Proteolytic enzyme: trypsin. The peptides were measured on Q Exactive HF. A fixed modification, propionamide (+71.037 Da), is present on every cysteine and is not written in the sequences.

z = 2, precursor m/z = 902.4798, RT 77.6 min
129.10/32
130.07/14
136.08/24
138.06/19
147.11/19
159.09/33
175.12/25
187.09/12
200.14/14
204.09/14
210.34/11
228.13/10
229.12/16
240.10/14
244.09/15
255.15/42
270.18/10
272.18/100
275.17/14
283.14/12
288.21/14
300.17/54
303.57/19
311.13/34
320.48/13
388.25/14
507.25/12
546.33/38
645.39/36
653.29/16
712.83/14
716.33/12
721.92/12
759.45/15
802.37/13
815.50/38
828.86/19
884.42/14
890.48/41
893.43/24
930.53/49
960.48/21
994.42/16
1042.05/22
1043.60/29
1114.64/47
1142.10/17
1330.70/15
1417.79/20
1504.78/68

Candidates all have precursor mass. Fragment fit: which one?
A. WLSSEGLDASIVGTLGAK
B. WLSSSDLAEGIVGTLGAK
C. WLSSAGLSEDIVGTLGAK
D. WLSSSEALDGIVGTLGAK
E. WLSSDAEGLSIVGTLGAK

D, WLSSSEALDGIVGTLGAK.

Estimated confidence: confident, 99%
Interpreted peaks: y1 +K at 147.11, y3 +GA at 275.17, y4 +L at 388.25, y6 +GT at 546.33, y7 +V at 645.39, y9 +GI at 815.50, y10 +D at 930.53, y11 +L at 1043.60, y12 +A at 1114.64, y14 +SE at 1330.70, y16 +SS at 1504.78, b2 +WL at 300.17, y1-18 at 129.10, a2 at 272.18, LD internal at 229.12, imm(W) at 159.09